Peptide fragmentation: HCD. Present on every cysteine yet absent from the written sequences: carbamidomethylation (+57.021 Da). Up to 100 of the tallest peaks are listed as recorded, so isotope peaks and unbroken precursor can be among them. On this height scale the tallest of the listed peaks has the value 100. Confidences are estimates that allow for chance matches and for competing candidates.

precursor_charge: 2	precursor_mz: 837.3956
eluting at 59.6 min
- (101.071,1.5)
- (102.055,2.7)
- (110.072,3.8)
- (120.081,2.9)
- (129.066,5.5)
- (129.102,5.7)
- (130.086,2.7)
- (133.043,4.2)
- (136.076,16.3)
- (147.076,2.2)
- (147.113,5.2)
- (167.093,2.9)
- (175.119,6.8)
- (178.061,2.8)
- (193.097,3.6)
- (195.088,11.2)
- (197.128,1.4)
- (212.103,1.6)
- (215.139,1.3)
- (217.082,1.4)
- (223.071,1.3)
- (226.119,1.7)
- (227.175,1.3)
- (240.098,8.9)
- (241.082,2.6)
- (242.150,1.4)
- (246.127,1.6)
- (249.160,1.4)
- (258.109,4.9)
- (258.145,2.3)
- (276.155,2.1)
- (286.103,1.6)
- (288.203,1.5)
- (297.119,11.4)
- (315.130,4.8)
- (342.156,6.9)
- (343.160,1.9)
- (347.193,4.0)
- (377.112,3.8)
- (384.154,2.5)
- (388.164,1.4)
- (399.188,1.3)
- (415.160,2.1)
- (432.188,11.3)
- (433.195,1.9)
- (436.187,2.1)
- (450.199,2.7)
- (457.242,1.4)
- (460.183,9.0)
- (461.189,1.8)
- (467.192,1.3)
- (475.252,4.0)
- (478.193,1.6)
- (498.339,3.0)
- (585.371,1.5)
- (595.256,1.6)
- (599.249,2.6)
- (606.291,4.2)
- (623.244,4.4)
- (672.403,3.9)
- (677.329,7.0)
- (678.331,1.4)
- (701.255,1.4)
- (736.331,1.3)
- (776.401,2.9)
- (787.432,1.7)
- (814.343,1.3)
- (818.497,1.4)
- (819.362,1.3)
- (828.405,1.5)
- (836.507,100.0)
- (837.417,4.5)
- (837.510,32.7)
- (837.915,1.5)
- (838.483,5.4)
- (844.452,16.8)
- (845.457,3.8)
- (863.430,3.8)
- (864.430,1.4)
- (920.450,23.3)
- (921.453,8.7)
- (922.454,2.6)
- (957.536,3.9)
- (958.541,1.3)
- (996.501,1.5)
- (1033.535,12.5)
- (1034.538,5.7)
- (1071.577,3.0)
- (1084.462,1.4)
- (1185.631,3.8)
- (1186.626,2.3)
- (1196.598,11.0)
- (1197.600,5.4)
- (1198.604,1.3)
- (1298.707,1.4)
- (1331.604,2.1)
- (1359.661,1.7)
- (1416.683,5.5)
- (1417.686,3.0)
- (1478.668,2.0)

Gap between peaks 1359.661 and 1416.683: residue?
gap=57.022; residue=glycine (G); residue mass=57.021

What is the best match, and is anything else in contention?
{"EQGYYLGSVAMQAEK": "almost certain"}

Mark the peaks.
imm. Q 101.071, a1 102.055, y1-H2O 129.102, y1-NH3 130.086, imm. Y 136.076, y1 147.113, b2-H2O 240.098, b2-NH3 241.082, b2 258.109, y2-H2O 258.145, y2 276.155, b3-H2O 297.119, b3 315.130, y3 347.193, int(GYY) 384.154, a4 450.199, y4-H2O 457.242, b4-H2O 460.183, b4-H2O+i 461.189, y4 475.252, b4 478.193, y5 606.291, b5-H2O 623.244, y6 677.329, y6+i 678.331, b6-H2O 736.331, y7 776.401, y8 863.430, y8+i 864.430, y9 920.450, y9+i 921.453, y9+2i 922.454, y10 1033.535, y10+i 1034.538, y11 1196.598, y11+i 1197.600, y11+2i 1198.604, y12 1359.661, y13 1416.683, y13+i 1417.686

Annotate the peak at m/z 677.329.
Peak m/z 677.329 -> y6: the last 6 residues (AMQAEK), charge 1+.

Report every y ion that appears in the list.
y1, y2, y3, y4, y5, y6, y7, y8, y9, y10, y11, y12 and y13.

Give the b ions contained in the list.
b2, b3 and b4.

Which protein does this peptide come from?
Dipeptidyl peptidase 8 (DPP8, Q6V1X1), residues 803 to 817.